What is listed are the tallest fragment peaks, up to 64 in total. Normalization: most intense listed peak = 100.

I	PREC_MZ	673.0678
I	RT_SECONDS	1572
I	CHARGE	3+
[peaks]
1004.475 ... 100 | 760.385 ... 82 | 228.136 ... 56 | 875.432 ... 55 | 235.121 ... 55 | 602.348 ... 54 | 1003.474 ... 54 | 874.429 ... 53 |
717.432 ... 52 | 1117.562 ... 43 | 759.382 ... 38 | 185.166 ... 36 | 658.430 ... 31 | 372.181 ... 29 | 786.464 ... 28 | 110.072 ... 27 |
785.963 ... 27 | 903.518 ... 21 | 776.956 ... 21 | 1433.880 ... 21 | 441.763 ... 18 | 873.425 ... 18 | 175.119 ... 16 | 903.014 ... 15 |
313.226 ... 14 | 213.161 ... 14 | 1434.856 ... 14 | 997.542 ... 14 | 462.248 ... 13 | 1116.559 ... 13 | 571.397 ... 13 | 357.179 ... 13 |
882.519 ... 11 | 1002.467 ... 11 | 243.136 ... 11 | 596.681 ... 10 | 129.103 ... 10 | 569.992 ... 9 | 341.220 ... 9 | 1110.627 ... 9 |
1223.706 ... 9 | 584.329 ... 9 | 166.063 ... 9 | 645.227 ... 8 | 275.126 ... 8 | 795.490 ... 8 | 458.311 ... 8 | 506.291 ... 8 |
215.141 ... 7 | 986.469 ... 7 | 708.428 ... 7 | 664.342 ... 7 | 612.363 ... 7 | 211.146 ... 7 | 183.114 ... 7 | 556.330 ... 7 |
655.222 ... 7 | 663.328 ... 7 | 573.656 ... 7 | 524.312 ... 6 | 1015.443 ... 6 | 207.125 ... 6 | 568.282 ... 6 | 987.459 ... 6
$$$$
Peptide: VLPHHPLLLDSHSLGLIR
Confidence: firm, 99%
Formula: C93H153N27O23
Mass error: +9.1 ppm
Intensity explained: 38%
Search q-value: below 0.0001
Residues the ladder does not order: V1-L2, P6-L7, G15-I17
Ions assigned:
  602.35 y16(3+)
  717.43 y13(2+)
  185.17 a2
  658.43 y6
  372.18 PHH internal
  786.46 y14(2+)+i
  110.07 Imm-H
  785.96 y14(2+)
  903.52 y16(2+)+i
  776.96 y14-18(2+)
  441.76 y8(2+)
  175.12 y1
  903.01 y16(2+)
  213.16 b2
  997.54 y9
  571.40 y5
  882.52 y8
  569.99 y15(3+)
  1110.63 y10
  1223.71 y11
  584.33 b5
  795.49 y7
  458.31 y4
  708.43 y13-18(2+)
  612.36 y11(2+)
Probably co-isolated: AGVIENPAEWTR/2 at m/z 671.85, with b3 228.14, b4 341.22, y3 462.25, y6 759.38, y7 873.43, y8 1002.47

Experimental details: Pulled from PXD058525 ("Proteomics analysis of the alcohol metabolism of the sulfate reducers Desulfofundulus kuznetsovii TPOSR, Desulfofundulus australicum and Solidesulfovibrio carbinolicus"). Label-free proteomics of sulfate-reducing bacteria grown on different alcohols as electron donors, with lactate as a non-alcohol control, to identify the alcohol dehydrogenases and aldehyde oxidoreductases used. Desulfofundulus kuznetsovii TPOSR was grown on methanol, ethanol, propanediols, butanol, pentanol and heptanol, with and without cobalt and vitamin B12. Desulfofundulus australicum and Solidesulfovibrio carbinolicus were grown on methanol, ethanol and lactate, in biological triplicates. Conditions of this sample: material: cells; genotype: wild type; treatment: electron donor: ethanol; dose: 20 mM; medium: sulfate basal medium with cobalt and vitamin B12; time: mid-exponential phase. Enzyme used for proteolysis: trypsin. The peptide ions were fragmented by HCD; the mass spectrometer was Orbitrap Exploris 480.